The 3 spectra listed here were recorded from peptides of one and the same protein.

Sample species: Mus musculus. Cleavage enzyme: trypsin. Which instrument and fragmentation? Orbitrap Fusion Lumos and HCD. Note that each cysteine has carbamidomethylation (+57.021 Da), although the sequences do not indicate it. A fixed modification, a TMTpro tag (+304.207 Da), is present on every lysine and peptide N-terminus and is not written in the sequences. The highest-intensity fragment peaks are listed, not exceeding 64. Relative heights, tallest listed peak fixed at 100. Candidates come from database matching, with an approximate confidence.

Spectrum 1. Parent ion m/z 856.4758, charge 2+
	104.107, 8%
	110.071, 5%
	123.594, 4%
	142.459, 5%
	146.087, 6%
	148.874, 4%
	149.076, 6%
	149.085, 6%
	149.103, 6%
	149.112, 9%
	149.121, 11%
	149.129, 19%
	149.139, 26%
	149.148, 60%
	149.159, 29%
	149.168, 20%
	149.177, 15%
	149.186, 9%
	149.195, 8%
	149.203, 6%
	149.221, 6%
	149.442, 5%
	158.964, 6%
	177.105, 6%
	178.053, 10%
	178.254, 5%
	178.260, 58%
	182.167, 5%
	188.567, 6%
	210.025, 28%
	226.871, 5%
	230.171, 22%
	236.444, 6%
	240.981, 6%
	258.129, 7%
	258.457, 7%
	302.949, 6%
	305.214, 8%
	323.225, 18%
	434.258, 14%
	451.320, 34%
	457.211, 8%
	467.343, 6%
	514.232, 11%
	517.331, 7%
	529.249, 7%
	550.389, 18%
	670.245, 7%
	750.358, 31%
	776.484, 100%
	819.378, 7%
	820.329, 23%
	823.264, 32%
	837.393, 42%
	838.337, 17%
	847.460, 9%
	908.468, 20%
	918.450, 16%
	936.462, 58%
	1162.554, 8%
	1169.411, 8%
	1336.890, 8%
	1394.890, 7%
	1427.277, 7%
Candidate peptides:
1) ESNDSVPEVK | 0.99
Ion assignments:
451.32,y(1) +K
550.39,y(2) +V
776.48,y(4) +PE
434.26,b(1) +E
750.36,b(4) +SND
837.39,b(5) +S
936.46,b(6) +V
1162.55,b(8) +PE
819.38,b(5)-H2O
918.45,b(6)-H2O
908.47,a(6)
847.46,prec-H2O++
305.21,whole tag

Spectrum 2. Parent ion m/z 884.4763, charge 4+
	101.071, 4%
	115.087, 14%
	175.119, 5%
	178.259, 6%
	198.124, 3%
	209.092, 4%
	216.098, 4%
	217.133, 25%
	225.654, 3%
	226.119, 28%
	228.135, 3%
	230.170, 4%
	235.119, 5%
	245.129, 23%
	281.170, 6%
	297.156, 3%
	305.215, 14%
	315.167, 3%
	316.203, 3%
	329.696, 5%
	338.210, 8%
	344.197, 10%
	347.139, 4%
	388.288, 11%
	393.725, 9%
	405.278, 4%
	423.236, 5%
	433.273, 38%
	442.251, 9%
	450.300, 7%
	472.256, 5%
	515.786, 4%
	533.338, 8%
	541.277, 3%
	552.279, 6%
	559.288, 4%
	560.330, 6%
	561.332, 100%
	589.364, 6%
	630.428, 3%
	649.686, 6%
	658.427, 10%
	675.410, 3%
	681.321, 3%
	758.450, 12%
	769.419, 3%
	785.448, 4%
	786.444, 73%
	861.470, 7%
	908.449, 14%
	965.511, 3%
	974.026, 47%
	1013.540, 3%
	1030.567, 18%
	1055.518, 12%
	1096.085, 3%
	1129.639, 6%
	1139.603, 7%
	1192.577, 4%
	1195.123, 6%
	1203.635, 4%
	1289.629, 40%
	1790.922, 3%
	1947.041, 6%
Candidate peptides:
1) QQPQPFVQSMLPQKPHFGAVEETFR | 0.99
Ion assignments:
175.12,y(1) +R
423.24,y(3) +TF
552.28,y(4) +E
681.32,y(5) +E
908.45,y(8) +GAV
1055.52,y(9) +F
1192.58,y(10) +H
1289.63,y(11) +P
861.47,y(12)++ +K
1947.04,y(14) +PQ
974.03,y(14)++
649.69,y(14)+++
1096.09,y(16)++ +ML
1139.60,y(17)++ +S
1203.64,y(18)++ +Q
433.27,b(1) +Q
561.33,b(2) +Q
786.44,b(4) +PQ
1030.57,b(6) +PF
1129.64,b(7) +V
965.51,y(14)-NH3++
1195.12,y(18)-NH3++
769.42,b(4)-NH3
1013.54,b(6)-NH3
405.28,a(1)
533.34,a(2)
758.45,a(4)
198.12,QP-CO internal
216.10,QS internal
217.13,PF-CO internal
226.12,QP internal
228.14,VQ internal
235.12,PH internal
245.13,PF internal
297.16,VQS-H2O internal
315.17,VQS internal
344.20,PFV internal
347.14,QSM internal
472.26,QPFV internal
559.29,PFVQS internal
101.07,immonium Q
305.22,whole tag

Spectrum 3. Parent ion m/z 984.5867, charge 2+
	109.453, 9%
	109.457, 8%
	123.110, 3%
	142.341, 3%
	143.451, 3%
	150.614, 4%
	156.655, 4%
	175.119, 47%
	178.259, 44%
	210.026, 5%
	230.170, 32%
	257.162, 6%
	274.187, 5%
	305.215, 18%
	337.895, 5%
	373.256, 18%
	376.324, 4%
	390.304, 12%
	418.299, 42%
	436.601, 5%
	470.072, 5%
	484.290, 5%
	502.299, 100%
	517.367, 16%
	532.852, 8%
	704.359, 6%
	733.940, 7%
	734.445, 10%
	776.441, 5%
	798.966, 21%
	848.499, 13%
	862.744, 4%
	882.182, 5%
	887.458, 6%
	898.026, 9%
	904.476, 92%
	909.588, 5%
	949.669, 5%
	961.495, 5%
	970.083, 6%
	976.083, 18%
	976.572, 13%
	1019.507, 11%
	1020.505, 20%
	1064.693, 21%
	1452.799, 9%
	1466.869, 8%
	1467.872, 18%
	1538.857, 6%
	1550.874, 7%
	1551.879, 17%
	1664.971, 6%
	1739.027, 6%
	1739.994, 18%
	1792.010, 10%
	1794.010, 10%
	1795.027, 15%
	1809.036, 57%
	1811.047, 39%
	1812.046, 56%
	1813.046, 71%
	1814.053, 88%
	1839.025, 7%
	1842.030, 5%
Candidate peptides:
1) IVKDSLSDEVVR | 0.99
Ion assignments:
175.12,y(1) +R
274.19,y(2) +V
373.26,y(3) +V
502.30,y(4) +E
704.36,y(6) +SD
904.48,y(8) +SL
1019.51,y(9) +D
1550.87,y(11) +VK
418.30,b(1) +I
517.37,b(2) +V
949.67,b(3) +K
1064.69,b(4) +D
1466.87,b(8)
733.94,b(8)++
257.16,y(2)-NH3
484.29,y(4)-H2O
390.30,a(1)
305.22,whole tag
734.45,b(8)++ isotope

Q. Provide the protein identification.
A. Hydroxysteroid dehydrogenase-like protein 2 (Hsdl2, Q2TPA8).

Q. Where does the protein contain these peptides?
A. ESNDSVPEVK (286-295), QQPQPFVQSMLPQKPHFGAVEETFR (363-387), IVKDSLSDEVVR (388-399).

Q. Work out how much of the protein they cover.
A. The peptides include 47 of the 490 residues of the protein (10%).